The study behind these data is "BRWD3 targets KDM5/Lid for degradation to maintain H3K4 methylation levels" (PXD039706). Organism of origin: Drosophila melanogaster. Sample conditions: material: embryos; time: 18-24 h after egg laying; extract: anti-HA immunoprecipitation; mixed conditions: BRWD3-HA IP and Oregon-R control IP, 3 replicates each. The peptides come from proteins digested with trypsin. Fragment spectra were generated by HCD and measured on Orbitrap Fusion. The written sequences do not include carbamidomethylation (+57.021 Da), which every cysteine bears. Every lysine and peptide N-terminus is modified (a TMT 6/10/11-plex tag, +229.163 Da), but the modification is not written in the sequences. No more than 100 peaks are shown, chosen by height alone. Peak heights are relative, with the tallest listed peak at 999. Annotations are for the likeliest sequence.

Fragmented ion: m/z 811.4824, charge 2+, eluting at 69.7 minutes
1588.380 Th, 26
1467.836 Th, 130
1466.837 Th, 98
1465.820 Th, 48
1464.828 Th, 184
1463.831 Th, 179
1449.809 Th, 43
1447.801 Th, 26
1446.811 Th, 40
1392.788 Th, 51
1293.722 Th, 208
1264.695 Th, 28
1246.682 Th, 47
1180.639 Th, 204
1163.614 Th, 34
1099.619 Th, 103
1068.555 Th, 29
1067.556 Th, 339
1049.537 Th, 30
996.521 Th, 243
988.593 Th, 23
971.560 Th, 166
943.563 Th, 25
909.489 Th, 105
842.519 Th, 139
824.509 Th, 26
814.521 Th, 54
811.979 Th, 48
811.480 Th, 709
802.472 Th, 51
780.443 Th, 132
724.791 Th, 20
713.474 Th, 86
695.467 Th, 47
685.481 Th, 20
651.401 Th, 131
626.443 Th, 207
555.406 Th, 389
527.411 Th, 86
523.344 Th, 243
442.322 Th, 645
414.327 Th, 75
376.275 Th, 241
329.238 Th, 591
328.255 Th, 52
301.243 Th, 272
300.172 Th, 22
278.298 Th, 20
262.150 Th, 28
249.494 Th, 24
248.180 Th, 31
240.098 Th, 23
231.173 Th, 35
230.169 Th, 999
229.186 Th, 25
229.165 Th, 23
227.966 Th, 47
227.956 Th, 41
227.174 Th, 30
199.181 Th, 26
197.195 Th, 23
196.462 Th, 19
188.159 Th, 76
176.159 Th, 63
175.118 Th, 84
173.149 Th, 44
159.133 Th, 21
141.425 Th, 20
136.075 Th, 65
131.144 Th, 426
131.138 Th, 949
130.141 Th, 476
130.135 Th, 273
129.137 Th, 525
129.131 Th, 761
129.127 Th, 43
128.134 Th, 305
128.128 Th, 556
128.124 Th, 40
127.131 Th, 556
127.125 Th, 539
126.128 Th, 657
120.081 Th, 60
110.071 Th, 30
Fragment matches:
376.28 → y1
523.34 → y2
651.40 → y3
780.44 → y4
909.49 → y5
996.52 → y6
1067.56 → y7
1180.64 → y8
1293.72 → y9
329.24 → b1
442.32 → b2
555.41 → b3
626.44 → b4
713.47 → b5
842.52 → b6
971.56 → b7
1099.62 → b8
1246.68 → b9
1049.54 → y7-18
1163.61 → y8-17
695.47 → b5-18
824.51 → b6-18
301.24 → a1
414.33 → a2
527.41 → a3
685.48 → a5
814.52 → a6
943.56 → a7
802.47 → precursor-18^2
811.48 → precursor^2
199.18 → internal LI-28
227.17 → internal LI
120.08 → Imm-F
230.17 → cleaved tag
126.13 → tag reporter
127.13 → tag reporter
127.13 → tag reporter
128.12 → tag reporter
128.13 → tag reporter
128.13 → tag reporter
129.13 → tag reporter
129.13 → tag reporter
129.14 → tag reporter
130.14 → tag reporter
130.14 → tag reporter
131.14 → tag reporter
131.14 → tag reporter
231.17 → cleaved tag iso1
811.98 → precursor^2 iso1
1068.56 → y7 iso1
Peptide matches:
1. VLIASEEQFK [0.99]
Modifications: only the fixed ones; Formula: C69[13C]8H126N14[15N]2O21; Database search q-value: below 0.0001; From protein: Lethal(2) giant larvae protein (l(2)gl, P08111); Position in protein: 813-822; Organism: Drosophila melanogaster; Neutral mass: 1620.950 Da; Residues whose order the peaks leave open: none